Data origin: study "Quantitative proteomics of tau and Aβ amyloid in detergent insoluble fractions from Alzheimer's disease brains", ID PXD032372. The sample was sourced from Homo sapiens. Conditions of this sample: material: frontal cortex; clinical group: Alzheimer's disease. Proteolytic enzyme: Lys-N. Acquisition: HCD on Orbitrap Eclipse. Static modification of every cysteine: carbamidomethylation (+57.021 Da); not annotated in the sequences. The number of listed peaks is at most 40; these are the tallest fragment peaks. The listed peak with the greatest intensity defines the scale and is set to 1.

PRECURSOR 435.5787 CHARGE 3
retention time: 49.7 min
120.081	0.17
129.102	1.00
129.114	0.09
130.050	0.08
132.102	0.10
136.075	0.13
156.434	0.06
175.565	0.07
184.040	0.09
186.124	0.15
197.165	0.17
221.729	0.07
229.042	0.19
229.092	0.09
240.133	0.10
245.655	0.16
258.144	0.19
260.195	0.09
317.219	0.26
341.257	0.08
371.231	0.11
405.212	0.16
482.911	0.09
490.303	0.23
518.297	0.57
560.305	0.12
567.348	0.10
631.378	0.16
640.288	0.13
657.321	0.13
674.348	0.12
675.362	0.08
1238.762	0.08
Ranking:
1. KEFILNNEGKL (99%)
Mods: none | Formula: C59H97N15O18 | Share of listed intensity explained: 44% | Bonds covered: 8 of 10 | Precursor neutral mass: 1303.714 Da | Stretches of unproven order: K1-E2, N7-E8
Fragment assignments:
| m/z | ion |
|---|---|
| 132.102 | y1 |
| 260.195 | y2 |
| 317.219 | y3 |
| 560.305 | y5 |
| 674.348 | y6 |
| 258.144 | b2 |
| 405.212 | b3 |
| 518.297 | b4 |
| 631.378 | b5 |
| 657.321 | y6-NH3 |
| 240.133 | b2-H2O |
| 490.303 | a4 |
| 120.081 | immonium F |